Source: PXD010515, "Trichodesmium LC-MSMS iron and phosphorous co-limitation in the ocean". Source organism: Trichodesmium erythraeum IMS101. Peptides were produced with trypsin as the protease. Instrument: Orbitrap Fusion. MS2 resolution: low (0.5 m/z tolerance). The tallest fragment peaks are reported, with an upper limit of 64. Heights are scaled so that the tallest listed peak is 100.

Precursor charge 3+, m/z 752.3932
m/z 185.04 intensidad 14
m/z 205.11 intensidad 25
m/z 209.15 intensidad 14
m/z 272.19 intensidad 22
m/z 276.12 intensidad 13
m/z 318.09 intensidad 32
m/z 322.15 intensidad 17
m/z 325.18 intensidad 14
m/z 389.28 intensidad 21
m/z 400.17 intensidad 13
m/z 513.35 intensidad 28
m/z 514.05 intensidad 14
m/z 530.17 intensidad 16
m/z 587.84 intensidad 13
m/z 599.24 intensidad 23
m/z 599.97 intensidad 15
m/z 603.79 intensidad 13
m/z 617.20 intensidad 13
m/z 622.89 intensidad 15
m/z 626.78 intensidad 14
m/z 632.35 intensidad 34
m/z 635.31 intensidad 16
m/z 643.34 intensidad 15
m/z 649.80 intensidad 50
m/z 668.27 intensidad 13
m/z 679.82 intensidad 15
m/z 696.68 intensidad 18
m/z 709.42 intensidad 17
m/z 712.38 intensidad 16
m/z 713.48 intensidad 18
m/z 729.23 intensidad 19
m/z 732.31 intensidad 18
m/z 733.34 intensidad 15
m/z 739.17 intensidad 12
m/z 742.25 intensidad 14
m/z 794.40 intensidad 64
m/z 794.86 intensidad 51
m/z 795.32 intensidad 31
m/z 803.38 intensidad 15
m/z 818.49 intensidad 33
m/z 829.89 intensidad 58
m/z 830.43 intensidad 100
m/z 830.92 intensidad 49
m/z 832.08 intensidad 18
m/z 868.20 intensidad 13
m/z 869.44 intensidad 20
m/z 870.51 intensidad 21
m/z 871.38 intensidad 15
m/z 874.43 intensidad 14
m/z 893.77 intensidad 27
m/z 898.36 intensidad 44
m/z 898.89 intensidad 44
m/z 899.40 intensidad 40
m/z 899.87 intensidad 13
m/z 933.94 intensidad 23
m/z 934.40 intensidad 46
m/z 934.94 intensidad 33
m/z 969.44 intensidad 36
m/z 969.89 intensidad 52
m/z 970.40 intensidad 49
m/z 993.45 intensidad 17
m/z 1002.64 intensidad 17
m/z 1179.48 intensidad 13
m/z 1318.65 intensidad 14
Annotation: 643.34 y7+, 869.44 y9+ +PE, 794.40 y15++, 830.43 y16++ +A, 898.36 y17++ +H, 934.40 y18++ +A, 969.89 y19++ +A, 205.11 b2+ +GF, 318.09 b3+ +L, 389.28 b4+ +A, 668.27 b7+ +AHA, 1002.64 b10+ +GNY, 742.25 b14++, 513.35 y10++ or y6-NH3+, 530.17 y6+ or y15+++
Best hit: GFLAAHAGNYIDRPEIGAVAGR 99%
Chemical formula: C100H155N31O29
Mass error: -1.3 ppm
Matched intensity: 32%
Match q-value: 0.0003
Protein: Glycosyl transferase, family 2 (Tery_1097, Q116W2)
Protein's organism: Trichodesmium erythraeum